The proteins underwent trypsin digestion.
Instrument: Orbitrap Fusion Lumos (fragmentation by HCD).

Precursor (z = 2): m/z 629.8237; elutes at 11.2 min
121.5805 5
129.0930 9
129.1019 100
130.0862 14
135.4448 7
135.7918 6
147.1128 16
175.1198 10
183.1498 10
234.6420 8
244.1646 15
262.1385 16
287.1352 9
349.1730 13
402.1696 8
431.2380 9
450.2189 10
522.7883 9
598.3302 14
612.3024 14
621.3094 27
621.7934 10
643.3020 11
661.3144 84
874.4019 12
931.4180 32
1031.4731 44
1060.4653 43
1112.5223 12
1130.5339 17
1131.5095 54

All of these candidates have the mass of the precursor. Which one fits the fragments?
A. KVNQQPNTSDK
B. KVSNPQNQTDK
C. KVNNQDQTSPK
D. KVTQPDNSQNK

Option A.

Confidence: secure, 99%
Matched peaks: 129.10 -> y1-H2O | 130.09 -> y1-NH3 | 147.11 -> y1 | 262.14 -> y2 | 349.17 -> y3 | 450.22 -> y4 | 598.33 -> b5 | 621.31 -> precursor-NH3++ | 643.30 -> y6-H2O | 661.31 -> y6 | 1031.47 -> y9 | 1112.52 -> b10 | 1130.53 -> y10